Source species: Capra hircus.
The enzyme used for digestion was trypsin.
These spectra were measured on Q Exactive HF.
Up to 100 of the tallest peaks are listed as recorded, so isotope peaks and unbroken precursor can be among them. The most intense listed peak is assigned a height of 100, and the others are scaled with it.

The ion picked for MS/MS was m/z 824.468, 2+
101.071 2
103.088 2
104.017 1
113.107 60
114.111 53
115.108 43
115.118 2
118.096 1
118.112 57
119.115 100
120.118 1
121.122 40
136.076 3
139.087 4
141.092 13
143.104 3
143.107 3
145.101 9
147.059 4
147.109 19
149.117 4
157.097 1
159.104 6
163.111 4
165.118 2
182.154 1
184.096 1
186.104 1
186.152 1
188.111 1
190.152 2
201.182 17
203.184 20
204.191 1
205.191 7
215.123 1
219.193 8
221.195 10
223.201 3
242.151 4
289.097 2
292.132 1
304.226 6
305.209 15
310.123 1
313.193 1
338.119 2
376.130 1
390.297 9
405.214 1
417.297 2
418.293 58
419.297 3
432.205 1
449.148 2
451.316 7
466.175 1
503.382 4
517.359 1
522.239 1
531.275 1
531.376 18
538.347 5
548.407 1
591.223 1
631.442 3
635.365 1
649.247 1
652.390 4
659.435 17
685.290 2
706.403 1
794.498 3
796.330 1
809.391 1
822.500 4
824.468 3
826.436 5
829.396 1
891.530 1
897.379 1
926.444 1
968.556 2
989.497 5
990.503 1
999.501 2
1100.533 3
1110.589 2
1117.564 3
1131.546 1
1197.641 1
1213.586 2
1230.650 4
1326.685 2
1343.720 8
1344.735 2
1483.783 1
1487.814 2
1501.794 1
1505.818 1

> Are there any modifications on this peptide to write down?
Yes, the peptide bears an iTRAQ 8-plex tag on the N-terminus, propionamide on C5 and an iTRAQ 8-plex tag on K8.

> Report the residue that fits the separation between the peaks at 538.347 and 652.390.
The difference is 114.043, which corresponds to asparagine (N), residue mass 114.043.

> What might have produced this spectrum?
{"[iTRAQ8plex]-LIQYC[Propionamide]NSK[iTRAQ8plex]": "90%"}

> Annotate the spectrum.
tag reporter 119.115, tag reporter 113.107, b1 418.293, tag reporter 118.112, tag reporter 114.111, tag reporter 115.108, tag reporter 121.122, b2 531.376, b3 659.435, whole tag 305.209, a1 390.297, y1 451.316, y2 538.347, y5 989.497, y4 826.436, b4 822.500, a2 503.382, y3 652.390, y7 1230.650, y6 1117.564, a3 631.442, b1 isotope 419.297, immonium Y 136.076, prec++ 824.468, y6-NH3 1100.533, immonium Q 101.071, tag reporter 115.118, b6 1110.589, y3-NH3 635.365, tag reporter 120.118, C[Propionamide]NS internal 376.130, y4-NH3++ 405.214, y5 isotope 990.503, QYC[Propionamide] internal 466.175

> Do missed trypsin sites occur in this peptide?
There are none.